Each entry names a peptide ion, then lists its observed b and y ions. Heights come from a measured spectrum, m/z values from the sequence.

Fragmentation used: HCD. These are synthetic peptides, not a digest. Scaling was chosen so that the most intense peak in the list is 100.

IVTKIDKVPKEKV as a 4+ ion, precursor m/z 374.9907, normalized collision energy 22
461.957 / 100 y12+++;
428.934 / 75 y11+++;
528.327 / 11 y9++;
600.372 / 10 y5+;
642.898 / 8 y11++;
300.689 / 7 y5++;
592.374 / 7 y10++;
213.160 / 5 b2+;
414.271 / 4 y7++;
395.252 / 4 y10+++;
471.785 / 4 y8++;
350.224 / 2 y6++;
118.086 / 1 y1+;
352.553 / 1 y9+++;
460.626 / 1 b12+++;
442.302 / 1 b4+;
699.440 / 1 y6+;
503.319 / 1 y4+;
246.181 / 1 y2+;
449.292 / 1 b8++;
417.927 / 1 b11+++;
1055.646 / 1 y9+;
827.535 / 1 y7+;
942.562 / 1 y8+;
221.655 / 1 b4++

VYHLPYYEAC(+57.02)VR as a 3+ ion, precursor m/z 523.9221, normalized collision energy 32
505.255 / 100 y4+;
634.298 / 83 y5+;
400.198 / 52 b3+;
513.282 / 44 b4+;
434.218 / 36 y3+;
797.361 / 27 y6+;
773.398 / 24 b6+;
175.119 / 19 y1+;
274.187 / 13 y2+;
610.335 / 10 b5+;
936.461 / 5 b7+;
1057.477 / 4 y8+;
253.131 / 4 y4++;
305.671 / 3 b5++;
217.613 / 3 y3++;
399.184 / 3 y6++;
960.424 / 2 y7+;
529.242 / 2 y8++;
387.203 / 1 b6++;
1065.504 / 1 b8+;
263.139 / 1 b2+;
468.734 / 1 b7++;
533.256 / 1 b8++;
654.314 / 1 y10++;
1170.561 / 1 y9+;
1136.541 / 1 b9+;
317.652 / 1 y5++

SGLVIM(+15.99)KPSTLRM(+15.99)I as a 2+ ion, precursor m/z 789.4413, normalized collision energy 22
833.455 / 100 y7+;
1108.585 / 33 y9+;
611.338 / 33 y10++;
357.213 / 33 b4+;
617.333 / 27 b6+;
745.428 / 27 b7+;
470.297 / 21 b5+;
1221.669 / 21 y10+;
961.550 / 21 y8+;
258.145 / 19 b3+;
660.873 / 13 y11++;
554.796 / 11 y9++;
717.415 / 10 y12++;
1143.644 / 7 b11+;
650.376 / 7 b12++;
736.402 / 6 y6+;
435.238 / 6 y3+;
723.894 / 6 b13++;
548.323 / 5 y4+

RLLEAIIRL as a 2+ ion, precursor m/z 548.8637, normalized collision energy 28
483.316 / 100 b8++;
696.440 / 61 b6+;
585.408 / 45 y5+;
512.319 / 40 b4+;
940.619 / 34 y8+;
809.524 / 33 b7+;
583.356 / 21 b5+;
827.535 / 19 y7+;
132.102 / 12 y1+;
714.451 / 11 y6+;
401.287 / 6 y3+;
270.192 / 5 b2+;
405.266 / 5 b7++;
288.203 / 4 y2+;
348.724 / 4 b6++;
383.277 / 3 b3+

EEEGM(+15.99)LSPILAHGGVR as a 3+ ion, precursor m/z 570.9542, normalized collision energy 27
503.793 / 100 y10++;
460.277 / 97 y9++;
560.335 / 64 y11++;
662.364 / 35 y13++;
919.547 / 28 y9+;
726.885 / 22 y14++;
709.410 / 19 y7+;
596.326 / 17 y6+;
525.289 / 15 y5+;
633.853 / 14 y12++;
259.092 / 13 b2+;
388.230 / 11 y4+;
355.209 / 9 y7++;
1006.579 / 7 y10+;
263.148 / 6 y5++;
298.667 / 5 y6++;
388.135 / 4 b3+;
411.751 / 3 y8++;
175.119 / 3 y1+;
822.494 / 3 y8+;
1119.663 / 2 y11+;
592.192 / 1 b5+;
1002.445 / 1 b9+;
705.276 / 1 b6+

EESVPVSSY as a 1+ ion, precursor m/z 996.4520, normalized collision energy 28
552.266 / 100 y5+;
356.145 / 12 y3+;
346.124 / 9 b3+;
455.214 / 6 y4+;
259.092 / 5 b2+;
542.246 / 4 b5+;
182.081 / 4 y1+;
445.193 / 3 b4+;
651.335 / 3 y6+;
815.378 / 2 b8+;
641.314 / 1 b6+;
269.113 / 1 y2+;
728.346 / 1 b7+;
738.367 / 1 y7+

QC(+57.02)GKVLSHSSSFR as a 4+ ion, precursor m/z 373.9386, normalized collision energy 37
583.283 / 100 y5+;
175.119 / 45 y1+;
496.251 / 39 y4+;
360.675 / 30 y6++;
807.374 / 21 y7+;
409.219 / 16 y3+;
720.342 / 15 y6+;
404.191 / 14 y7++;
322.187 / 12 y2+;
920.458 / 5 y8+;
460.733 / 5 y8++

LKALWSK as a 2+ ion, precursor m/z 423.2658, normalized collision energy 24
604.345 / 100 y5+;
366.724 / 27 y6++;
732.440 / 17 y6+;
242.186 / 14 b2+;
420.224 / 11 y3+;
533.308 / 9 y4+;
234.145 / 7 y2+;
147.113 / 4 y1+;
313.223 / 3 b3+;
699.419 / 2 b6+;
612.387 / 1 b5+;
426.307 / 1 b4+

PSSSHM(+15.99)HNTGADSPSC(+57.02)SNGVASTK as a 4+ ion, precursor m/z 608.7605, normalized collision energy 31
663.262 / 100 b13++;
763.394 / 47 y8+;
619.746 / 39 b12++;
562.320 / 36 y6+;
676.362 / 31 y7+;
406.230 / 30 y4+;
755.305 / 26 b15++;
923.425 / 20 y9+;
335.193 / 18 y3+;
554.259 / 17 y11++;
442.511 / 13 b13+++;
498.204 / 13 b9++;
147.113 / 11 y1+;
1010.457 / 11 y10+;
562.233 / 11 b11++;
643.248 / 10 b19+++;
643.250 / 10 b6+;
597.264 / 10 y18+++;
185.092 / 10 b2+;
505.298 / 9 y5+;
503.872 / 8 b15+++;
526.714 / 8 b10++;
248.160 / 8 y2+;
462.216 / 7 y9++;
711.789 / 7 b14++;
474.862 / 6 b14+++;
964.368 / 5 b19++;
496.215 / 4 b5+;
413.500 / 4 b12+++

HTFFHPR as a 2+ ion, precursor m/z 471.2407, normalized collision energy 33
804.415 / 100 y6+;
703.367 / 95 y5+;
239.114 / 45 b2+;
556.299 / 30 y4+;
272.172 / 28 y2+;
409.231 / 13 y3+;
175.119 / 13 y1+;
533.251 / 9 b4+;
402.711 / 4 y6++;
670.310 / 4 b5+;
386.182 / 1 b3+;
278.653 / 1 y4++

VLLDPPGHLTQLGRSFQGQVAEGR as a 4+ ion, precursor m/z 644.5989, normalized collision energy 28
712.375 / 100 y20+++;
213.160 / 13 b2+;
750.717 / 7 y21+++;
680.024 / 6 y19+++;
788.412 / 6 y22+++;
1019.532 / 5 y19++;
817.424 / 2 y15++;
826.107 / 2 y23+++;
441.271 / 2 b4+;
232.140 / 2 y2+;
971.006 / 2 y18++;
1068.059 / 2 y20++;
873.966 / 2 y16++;
646.329 / 1 y12++;
432.220 / 1 y4+;
326.244 / 1 b3+;
766.900 / 1 y14++;
702.871 / 1 y13++;
531.289 / 1 y5+;
716.369 / 1 y7+;
942.495 / 1 y17++;
628.666 / 1 y17+++;
647.673 / 1 y18+++;
844.427 / 1 y8+;
361.183 / 1 y3+;
538.324 / 1 b5+;
175.119 / 1 y1+;
1125.572 / 1 y21++;
659.347 / 1 y6+

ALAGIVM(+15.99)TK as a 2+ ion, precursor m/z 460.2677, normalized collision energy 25
735.407 / 100 y7+;
185.128 / 77 b2+;
664.370 / 46 y6+;
494.264 / 29 y4+;
256.166 / 12 b3+;
368.207 / 12 y7++;
313.187 / 10 b4+;
395.196 / 8 y3+;
607.348 / 8 y5+;
424.749 / 5 y8++;
304.178 / 4 y5++;
426.271 / 3 b5+;
248.160 / 3 y2+;
848.491 / 1 y8+;
332.689 / 1 y6++;
147.113 / 1 y1+;
525.340 / 1 b6+;
773.423 / 1 b8+

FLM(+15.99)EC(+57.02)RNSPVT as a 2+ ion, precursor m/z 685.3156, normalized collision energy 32
1054.444 / 100 b8+;
962.436 / 92 y8+;
1109.471 / 60 y9+;
527.726 / 55 b8++;
261.160 / 43 b2+;
316.187 / 38 y3+;
833.393 / 36 y7+;
408.195 / 23 b3+;
576.252 / 14 b9++;
120.066 / 14 y1+;
967.412 / 14 b7+;
673.363 / 11 y6+;
484.210 / 9 b7++;
1222.555 / 8 y10+;
853.370 / 6 b6+;
1250.566 / 6 b10+;
625.786 / 6 b10++;
611.781 / 6 y10++;
537.238 / 4 b4+;
219.134 / 3 y2+